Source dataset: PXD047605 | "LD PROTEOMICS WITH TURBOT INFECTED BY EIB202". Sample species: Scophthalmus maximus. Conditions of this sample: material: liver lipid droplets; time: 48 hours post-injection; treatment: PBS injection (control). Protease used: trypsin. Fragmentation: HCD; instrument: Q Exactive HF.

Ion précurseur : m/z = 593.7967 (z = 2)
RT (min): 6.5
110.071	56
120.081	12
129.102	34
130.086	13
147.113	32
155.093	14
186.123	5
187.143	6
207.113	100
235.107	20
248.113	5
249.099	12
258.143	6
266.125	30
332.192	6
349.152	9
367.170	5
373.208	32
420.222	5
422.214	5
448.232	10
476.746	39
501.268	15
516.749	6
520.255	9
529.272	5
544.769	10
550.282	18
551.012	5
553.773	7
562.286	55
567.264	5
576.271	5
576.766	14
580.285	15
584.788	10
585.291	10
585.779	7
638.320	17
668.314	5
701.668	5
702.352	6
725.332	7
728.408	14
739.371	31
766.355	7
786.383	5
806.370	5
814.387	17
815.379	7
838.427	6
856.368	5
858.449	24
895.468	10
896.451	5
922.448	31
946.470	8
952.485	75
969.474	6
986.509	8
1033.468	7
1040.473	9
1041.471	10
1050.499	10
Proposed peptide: SFGGVTHGAPEK, probability 99%
Calculated mass: 1185.5778 Da | Precursor error: +0.9 ppm | Share of listed intensity explained: 65% | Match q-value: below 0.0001 | Measured neutral mass: 1185.579 Da | Stretches of unproven order: G8-A9, P10-E11
Ions assigned:
110.071	56 [H immonium]
120.081	12 [F immonium]
129.102	34 [y1-H2O]
130.086	13 [y1-NH3]
147.113	32 [y1]
155.093	14 [none]
186.123	5 [none]
187.143	6 [none]
207.113	100 [a2]
235.107	20 [b2]
248.113	5 [none]
249.099	12 [none]
258.143	6 [y2-H2O]
266.125	30 [int(HGA)]
332.192	6 [none]
349.152	9 [b4]
367.170	5 [int(THGA)]
373.208	32 [y3]
420.222	5 [none]
422.214	5 [none]
448.232	10 [y9++]
476.746	39 [y10++]
501.268	15 [y5]
516.749	6 [none]
520.255	9 [none]
529.272	5 [none]
544.769	10 [none]
550.282	18 [y11++]
551.012	5 [none]
553.773	7 [none]
562.286	55 [none]
567.264	5 [none]
576.271	5 [none]
576.766	14 [none]
580.285	15 [none]
584.788	10 [parent-H2O++]
585.291	10 [parent-NH3++]
585.779	7 [none]
638.320	17 [y6]
668.314	5 [b7-H2O]
701.668	5 [none]
702.352	6 [none]
725.332	7 [b8-H2O]
728.408	14 [none]
739.371	31 [y7]
766.355	7 [none]
786.383	5 [a9]
806.370	5 [none]
814.387	17 [b9]
815.379	7 [none]
838.427	6 [y8]
856.368	5 [none]
858.449	24 [none]
895.468	10 [y9]
896.451	5 [none]
922.448	31 [none]
946.470	8 [none]
952.485	75 [y10]
969.474	6 [none]
986.509	8 [none]
1033.468	7 [none]
1040.473	9 [b11]
1041.471	10 [b11 iso1]
1050.499	10 [none]